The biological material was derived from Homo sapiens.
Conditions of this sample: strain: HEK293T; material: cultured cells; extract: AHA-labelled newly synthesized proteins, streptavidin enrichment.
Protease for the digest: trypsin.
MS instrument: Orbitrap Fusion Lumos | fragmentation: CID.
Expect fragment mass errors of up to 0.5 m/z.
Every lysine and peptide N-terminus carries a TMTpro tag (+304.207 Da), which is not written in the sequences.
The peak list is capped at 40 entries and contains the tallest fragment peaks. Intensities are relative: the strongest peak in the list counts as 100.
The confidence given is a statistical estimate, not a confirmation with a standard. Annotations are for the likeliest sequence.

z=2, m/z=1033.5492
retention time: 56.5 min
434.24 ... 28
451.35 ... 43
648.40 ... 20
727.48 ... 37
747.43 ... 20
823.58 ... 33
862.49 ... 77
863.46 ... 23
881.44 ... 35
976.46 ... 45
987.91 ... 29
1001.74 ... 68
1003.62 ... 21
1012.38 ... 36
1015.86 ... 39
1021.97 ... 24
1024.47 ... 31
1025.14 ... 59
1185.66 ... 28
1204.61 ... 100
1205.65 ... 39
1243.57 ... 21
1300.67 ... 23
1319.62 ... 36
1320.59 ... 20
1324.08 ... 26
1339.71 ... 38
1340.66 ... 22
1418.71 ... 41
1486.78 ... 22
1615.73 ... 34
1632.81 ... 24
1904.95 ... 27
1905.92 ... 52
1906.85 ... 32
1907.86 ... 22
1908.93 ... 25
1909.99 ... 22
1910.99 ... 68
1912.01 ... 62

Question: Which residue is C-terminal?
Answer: Lysine, i.e. K.

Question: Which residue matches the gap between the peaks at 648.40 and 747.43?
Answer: The spacing of 99.03 matches valine (V), whose residue mass is 99.07.

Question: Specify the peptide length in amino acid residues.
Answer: 12 residues long.

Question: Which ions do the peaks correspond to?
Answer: 451.35 = y1 | 727.48 = y3 | 1003.62 = y5 | 1204.61 = y7 | 1319.62 = y8 | 1418.71 = y9 | 1632.81 = y11 | 434.24 = b1 | 648.40 = b3 | 747.43 = b4 | 862.49 = b5 | 976.46 = b6 | 1339.71 = b9 | 1486.78 = b10 | 1615.73 = b11 | 1024.47 = parent-H2O²⁺ | 863.46 = b5 isotope | 1205.65 = y7 isotope | 1320.59 = y8 isotope | 1340.66 = b9 isotope

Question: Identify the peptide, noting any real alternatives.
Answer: ELTVDNSFEFEK 99%

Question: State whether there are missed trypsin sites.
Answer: No, none.

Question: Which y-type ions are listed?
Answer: y1, y3, y5, y7, y8, y9 and y11.

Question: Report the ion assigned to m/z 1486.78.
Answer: m/z: 1486.78 | Ion: b10 | Description: the first 10 residues (ELTVDNSFEF), charge 1+

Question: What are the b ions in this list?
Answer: b1, b3, b4, b5, b6, b9, b10 and b11.